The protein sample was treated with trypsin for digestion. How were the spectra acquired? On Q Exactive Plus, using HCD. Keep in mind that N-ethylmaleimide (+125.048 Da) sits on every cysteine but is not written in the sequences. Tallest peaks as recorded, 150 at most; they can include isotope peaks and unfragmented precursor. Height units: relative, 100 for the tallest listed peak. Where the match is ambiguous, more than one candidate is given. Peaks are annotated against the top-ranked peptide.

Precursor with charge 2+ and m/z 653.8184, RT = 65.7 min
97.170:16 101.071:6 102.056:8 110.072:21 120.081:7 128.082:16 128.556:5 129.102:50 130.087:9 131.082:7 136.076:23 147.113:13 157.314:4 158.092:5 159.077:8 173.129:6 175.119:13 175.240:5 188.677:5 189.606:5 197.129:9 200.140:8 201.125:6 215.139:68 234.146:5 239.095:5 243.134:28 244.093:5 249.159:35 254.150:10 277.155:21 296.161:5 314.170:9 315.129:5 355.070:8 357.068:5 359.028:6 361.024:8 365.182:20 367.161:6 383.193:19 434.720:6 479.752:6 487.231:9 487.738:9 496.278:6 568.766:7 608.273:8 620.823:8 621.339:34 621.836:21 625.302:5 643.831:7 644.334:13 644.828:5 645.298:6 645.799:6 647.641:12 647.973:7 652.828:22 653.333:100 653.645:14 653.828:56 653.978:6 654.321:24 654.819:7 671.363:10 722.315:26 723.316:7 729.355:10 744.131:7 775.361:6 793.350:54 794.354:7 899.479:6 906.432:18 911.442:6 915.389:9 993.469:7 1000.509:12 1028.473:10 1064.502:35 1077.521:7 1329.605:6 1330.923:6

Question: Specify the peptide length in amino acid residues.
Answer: 12 residues in total.

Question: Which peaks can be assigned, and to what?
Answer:
a2 215.139
y7 793.350
y1-H2O 129.102
y10 1064.502
b2 243.134
y6 722.315
b4-H2O 383.193
y8 906.432
y1 147.113
y10-CH4SO 1000.509
y7-CH4SO 729.355
b3 314.170
y1-NH3 130.087
y2-H2O 200.140
a1 102.056
y5 608.273
y6 iso1 723.316
y9 993.469
y7 iso1 794.354
b9-CH4SO 911.442
b5-H2O 496.278
y2-NH3 201.125
ANE internal 315.129
b3-H2O 296.161

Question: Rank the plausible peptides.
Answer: EIASLANEM[+15.9949]NAK [0.99]